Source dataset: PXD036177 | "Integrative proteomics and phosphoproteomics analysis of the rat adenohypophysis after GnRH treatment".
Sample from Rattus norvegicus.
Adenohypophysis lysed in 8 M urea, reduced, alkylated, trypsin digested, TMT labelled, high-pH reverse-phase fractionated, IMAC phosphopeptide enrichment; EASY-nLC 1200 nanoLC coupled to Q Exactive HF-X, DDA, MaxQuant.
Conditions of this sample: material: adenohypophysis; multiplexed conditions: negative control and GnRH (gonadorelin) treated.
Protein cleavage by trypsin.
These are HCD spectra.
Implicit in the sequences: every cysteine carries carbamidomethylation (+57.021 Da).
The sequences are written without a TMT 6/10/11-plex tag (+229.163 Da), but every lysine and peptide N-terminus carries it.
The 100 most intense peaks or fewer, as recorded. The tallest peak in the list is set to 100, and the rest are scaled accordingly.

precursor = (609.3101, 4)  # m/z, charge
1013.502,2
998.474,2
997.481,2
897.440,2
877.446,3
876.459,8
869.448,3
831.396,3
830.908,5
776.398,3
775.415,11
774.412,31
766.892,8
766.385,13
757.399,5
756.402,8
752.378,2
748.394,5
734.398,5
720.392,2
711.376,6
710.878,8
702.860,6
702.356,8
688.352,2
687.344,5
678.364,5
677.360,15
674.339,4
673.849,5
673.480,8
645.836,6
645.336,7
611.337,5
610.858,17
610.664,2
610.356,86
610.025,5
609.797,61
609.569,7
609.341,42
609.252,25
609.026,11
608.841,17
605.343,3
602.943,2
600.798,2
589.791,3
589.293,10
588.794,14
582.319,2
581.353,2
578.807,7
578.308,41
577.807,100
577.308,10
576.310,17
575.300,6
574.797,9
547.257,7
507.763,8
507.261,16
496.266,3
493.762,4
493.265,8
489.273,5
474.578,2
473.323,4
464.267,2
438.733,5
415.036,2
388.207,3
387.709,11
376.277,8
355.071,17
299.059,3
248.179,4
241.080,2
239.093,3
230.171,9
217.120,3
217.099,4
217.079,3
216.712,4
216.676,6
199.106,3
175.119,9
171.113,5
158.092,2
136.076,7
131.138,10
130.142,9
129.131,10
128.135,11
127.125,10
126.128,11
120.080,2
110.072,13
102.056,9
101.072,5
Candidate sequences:
  SFFHQHYLGGQEPTSSNIR	almost certain
Modified residues: only the fixed ones; Elemental formula: C106[13C]4H161N30[15N]O32; Calculated mass: 2433.2028 Da; Precursor error: +3.5 ppm; Share of listed intensity explained: 39%; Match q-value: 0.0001; Order taken from the database: S1-F2, S16-I18
Ion assignments:
774.41 y7
576.31 y5
507.26 b6²⁺
677.36 y6
588.79 b7²⁺
766.39 b11²⁺
110.07 Imm-H
126.13 reporter ion
775.42 y7 M+1
128.14 reporter ion
387.71 y7²⁺
127.13 reporter ion
131.14 reporter ion
577.31 y5 M+1
589.29 b7²⁺ M+1
129.13 reporter ion
102.06 Imm-E
230.17 tag ion
175.12 y1
130.14 reporter ion
702.36 b10²⁺
876.46 b5
507.76 b6²⁺ M+1
756.40 y7-H2O
766.89 b11²⁺ M+1
645.34 b8²⁺
136.08 Imm-Y
645.84 b8²⁺ M+1
702.86 b10²⁺ M+1
101.07 Imm-Q
830.91 b12²⁺
673.85 b9²⁺
171.11 LG internal
438.73 b5²⁺
489.27 y4
748.39 b4
678.36 y6 M+1
611.34 b3
757.40 y7-H2O M+1
388.21 y7²⁺ M+1
589.79 b7²⁺ M+2
199.11 PT internal
158.09 y1-NH3
464.27 b2
120.08 Imm-F
1013.50 b6